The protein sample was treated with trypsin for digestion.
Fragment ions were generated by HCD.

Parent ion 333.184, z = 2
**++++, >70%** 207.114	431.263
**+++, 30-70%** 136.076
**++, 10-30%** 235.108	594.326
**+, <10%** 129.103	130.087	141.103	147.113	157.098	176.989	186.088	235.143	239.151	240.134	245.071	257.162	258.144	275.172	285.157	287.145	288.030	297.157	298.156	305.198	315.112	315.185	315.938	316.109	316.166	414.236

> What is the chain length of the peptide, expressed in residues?
A total of 6 residues.

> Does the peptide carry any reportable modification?
Modifications to report: none.

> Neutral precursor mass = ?
It comes to 664.353 Da, via (m/z − 1.00728) × 2.

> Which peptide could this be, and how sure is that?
{"AYVGQK": "strong"}

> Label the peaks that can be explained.
y4 (431.263), a2 (207.114), imm Y (136.076), b2 (235.108), y5 (594.326), y1 (147.113), y1-H2O (129.103), int. VGQ (285.157), y2-H2O (257.162), y2-NH3 (258.144), int. GQ (186.088), y2 (275.172), b3-H2O (316.166), y4-NH3 (414.236), y1-NH3 (130.087), int. VG (157.098)

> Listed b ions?
b2.

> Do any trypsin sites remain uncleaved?
None were missed.

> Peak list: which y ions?
y1, y2, y4 and y5.